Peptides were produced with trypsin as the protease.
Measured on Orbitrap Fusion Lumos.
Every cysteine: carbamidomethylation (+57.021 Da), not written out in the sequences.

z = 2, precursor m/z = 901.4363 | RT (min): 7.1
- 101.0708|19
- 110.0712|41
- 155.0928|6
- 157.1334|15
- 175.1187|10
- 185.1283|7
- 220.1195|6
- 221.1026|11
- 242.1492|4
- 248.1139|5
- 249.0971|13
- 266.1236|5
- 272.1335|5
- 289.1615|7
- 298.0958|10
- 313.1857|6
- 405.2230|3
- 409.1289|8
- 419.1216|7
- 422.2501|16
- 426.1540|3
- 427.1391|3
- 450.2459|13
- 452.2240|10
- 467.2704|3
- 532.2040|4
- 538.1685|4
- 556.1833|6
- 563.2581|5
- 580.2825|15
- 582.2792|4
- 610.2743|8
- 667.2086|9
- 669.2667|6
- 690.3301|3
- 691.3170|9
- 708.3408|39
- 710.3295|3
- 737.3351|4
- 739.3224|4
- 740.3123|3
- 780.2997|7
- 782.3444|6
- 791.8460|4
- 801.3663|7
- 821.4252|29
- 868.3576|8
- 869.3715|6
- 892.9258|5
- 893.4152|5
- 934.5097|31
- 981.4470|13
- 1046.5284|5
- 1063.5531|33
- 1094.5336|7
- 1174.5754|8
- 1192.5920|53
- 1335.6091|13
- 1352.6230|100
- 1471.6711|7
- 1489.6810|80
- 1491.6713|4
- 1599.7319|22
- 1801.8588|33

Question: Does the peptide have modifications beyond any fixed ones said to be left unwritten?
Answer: No.

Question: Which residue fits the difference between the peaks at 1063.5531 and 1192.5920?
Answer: The interval measures 129.0389 and matches glutamate (E), residue mass 129.0426.

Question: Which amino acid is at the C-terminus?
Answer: Arginine, written R.

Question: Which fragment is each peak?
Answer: y1 +R at 175.1187; y2 +N at 289.1615; y3 +Y at 452.2240; y4 +Q at 580.2825; y5 +Q at 708.3408; y6 +I at 821.4252; y7 +L at 934.5097; y8 +E at 1063.5531; y9 +E at 1192.5920; y10 +C at 1352.6230; y11 +H at 1489.6810; b2 +AL at 185.1283; b3 +Q at 313.1857; b4 +H at 450.2459; b5 +C at 610.2743; b6 +E at 739.3224; b7 +E at 868.3576; b8 +L at 981.4470; b9 +I at 1094.5336; y2-NH3 at 272.1335; y4-NH3 at 563.2581; y5-NH3 at 691.3170; y8-NH3 at 1046.5284; y9-H2O at 1174.5754; y10-NH3 at 1335.6091; y11-H2O at 1471.6711; y12-H2O at 1599.7319; a2 at 157.1334; a4 at 422.2501; a5 at 582.2792; p-NH3 2+ at 892.9258; p at 1801.8588; int. LQ at 242.1492; int. QH at 266.1236; int. HC at 298.0958; int. HCE-H2O at 409.1289; int. CEE at 419.1216; int. QHC at 426.1540; int. HCE at 427.1391; int. CEEL at 532.2040; int. HCEE at 556.1833; Imm-Q at 101.0708; Imm-H at 110.0712

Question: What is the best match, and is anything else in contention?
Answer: ALQHCEELIQQYNR (prob. 0.99)

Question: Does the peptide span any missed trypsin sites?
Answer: No missed sites.

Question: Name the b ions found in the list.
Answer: b2, b3, b4, b5, b6, b7, b8 and b9.

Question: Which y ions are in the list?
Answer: y1, y2, y3, y4, y5, y6, y7, y8, y9, y10 and y11.